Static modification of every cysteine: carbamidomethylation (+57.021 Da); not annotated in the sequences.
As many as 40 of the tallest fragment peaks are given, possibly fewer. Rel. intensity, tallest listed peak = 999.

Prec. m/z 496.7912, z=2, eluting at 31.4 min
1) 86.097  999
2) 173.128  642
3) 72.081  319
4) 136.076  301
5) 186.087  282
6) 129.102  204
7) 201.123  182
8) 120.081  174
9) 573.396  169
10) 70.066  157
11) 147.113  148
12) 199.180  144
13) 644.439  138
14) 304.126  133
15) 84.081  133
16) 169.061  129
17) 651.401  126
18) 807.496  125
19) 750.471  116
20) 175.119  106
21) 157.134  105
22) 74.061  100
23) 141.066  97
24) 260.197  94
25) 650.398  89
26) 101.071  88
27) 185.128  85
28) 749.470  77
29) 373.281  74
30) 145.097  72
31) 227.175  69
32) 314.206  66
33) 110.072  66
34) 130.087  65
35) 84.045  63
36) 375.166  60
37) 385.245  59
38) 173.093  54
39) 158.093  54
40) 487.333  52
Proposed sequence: ANYASILIK
Conf.: likely
Other possibilities: ANYASILLK [unlikely]
These differ only by I and L, which have the same mass.
Neutral mass: 991.568 Da
Marked peaks (best match): 84.08 (immonium K-NH3), 86.10 (immonium L/I), 129.10 (y1-H2O), 130.09 (y1-NH3), 136.08 (immonium Y), 147.11 (y1), 158.09 (a2), 169.06 (b2-NH3), 173.13 (SI-CO internal), 186.09 (b2), 199.18 (IL-CO internal), 201.12 (SI internal), 227.18 (IL internal), 260.20 (y2), 314.21 (y6-NH3(2+)), 373.28 (y3), 385.25 (ASIL internal), 573.40 (y5), 644.44 (y6), 807.50 (y7)

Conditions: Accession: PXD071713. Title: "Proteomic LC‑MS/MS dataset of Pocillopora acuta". Origin (species): Pocillopora acuta. Pools of 10 larvae extracted with TFA and neutralised with Tris, reduced (TCEP), alkylated (chloroacetamide), trypsin-digested and C18-desalted. NanoLC on CSH C18 with a 45 min gradient, Q Exactive HF, positive ESI, Top20 DDA. Sample details: material: whole larvae (pool of 10); time: stage 4 settler. Proteins were digested with trypsin. Peptides were fragmented with HCD and the spectra were recorded on Q Exactive HF.